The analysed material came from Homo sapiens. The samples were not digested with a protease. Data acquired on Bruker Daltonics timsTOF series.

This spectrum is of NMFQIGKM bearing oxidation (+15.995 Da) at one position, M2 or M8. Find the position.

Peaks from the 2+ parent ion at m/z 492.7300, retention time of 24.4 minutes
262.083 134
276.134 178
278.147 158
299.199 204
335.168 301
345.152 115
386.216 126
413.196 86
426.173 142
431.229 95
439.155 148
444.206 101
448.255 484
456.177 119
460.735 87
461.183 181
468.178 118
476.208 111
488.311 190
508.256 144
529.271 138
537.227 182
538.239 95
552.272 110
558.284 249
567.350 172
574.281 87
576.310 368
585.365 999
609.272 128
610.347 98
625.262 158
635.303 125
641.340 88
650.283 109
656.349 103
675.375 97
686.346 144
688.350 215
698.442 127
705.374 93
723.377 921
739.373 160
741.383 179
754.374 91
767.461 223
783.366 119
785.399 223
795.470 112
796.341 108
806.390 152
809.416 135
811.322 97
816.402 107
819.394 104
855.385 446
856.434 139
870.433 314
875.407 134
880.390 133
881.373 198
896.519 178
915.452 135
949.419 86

y4 at 448.255, y5 at 576.310 and y6 at 723.377: consistent with M2, not with M8. The site is M2, that is, NM(+15.99)FQIGKM.

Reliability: 99%
Assignments: 262.083 -> b2, 278.147 -> y2, 299.199 -> int(IGK), 335.168 -> y3, 345.152 -> b3-64, 431.229 -> y4-17, 448.255 -> y4, 460.735 -> p-64^2+, 537.227 -> b4, 538.239 -> b4 iso1, 576.310 -> y5, 650.283 -> b5, 723.377 -> y6, 870.433 -> y7